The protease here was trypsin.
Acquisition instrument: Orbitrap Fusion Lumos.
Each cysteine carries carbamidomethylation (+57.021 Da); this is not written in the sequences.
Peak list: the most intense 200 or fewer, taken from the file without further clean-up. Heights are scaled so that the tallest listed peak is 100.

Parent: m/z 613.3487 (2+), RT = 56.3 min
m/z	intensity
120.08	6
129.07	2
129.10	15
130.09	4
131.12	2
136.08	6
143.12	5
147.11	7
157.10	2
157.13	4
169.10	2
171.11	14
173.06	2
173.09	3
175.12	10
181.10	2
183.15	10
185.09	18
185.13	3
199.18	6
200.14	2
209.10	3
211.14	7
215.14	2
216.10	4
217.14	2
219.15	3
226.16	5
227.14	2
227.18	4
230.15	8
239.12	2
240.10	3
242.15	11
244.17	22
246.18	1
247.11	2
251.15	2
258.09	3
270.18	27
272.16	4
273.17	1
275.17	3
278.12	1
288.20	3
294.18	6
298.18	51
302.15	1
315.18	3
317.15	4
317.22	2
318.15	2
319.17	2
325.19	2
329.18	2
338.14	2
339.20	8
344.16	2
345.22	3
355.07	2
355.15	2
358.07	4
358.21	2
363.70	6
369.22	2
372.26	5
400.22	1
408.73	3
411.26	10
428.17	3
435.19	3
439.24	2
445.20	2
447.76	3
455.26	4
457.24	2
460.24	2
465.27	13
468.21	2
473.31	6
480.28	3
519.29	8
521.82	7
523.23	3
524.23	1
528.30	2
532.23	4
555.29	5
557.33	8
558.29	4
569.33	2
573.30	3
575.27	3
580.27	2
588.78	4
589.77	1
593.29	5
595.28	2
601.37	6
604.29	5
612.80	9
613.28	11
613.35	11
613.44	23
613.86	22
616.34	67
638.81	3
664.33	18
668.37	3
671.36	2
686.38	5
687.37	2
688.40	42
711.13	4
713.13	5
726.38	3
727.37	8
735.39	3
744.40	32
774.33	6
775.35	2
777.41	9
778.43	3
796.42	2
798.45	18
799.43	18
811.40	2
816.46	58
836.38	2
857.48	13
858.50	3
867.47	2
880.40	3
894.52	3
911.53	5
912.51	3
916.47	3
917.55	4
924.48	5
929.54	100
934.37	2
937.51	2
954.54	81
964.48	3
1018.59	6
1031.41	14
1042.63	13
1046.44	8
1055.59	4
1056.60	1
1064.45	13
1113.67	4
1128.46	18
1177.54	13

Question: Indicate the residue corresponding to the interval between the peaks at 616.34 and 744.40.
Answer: The two peaks differ by 128.06; this matches glutamine (Q), residue mass 128.06.

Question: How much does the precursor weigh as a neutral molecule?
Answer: The expression (m/z − 1.00728) × 2 evaluates to 1224.683 Da.

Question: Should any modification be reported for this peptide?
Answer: No.

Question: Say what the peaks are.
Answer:
y1 +R: 175.12
y3 +GS: 319.17
y5 +SI: 519.29
y6 +P: 616.34
y7 +Q: 744.40
y8 +I: 857.48
y9 +P: 954.54
y10 +T: 1055.59
y10 2+: 528.30
b2 +VA: 171.11
b3 +T: 272.16
y7-NH3: 727.37
y7-H2O 2+: 363.70
y9-NH3: 937.51
b8-NH3: 777.41
a2: 143.12
a3: 244.17
parent 2+: 613.35
internal PSI: 298.18
internal PIQ: 339.20
b3 isotope: 273.17
y10 isotope: 1056.60

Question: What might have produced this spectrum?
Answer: VATPIQPSIGSR, very strong, 99%

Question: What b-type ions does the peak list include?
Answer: b2 and b3.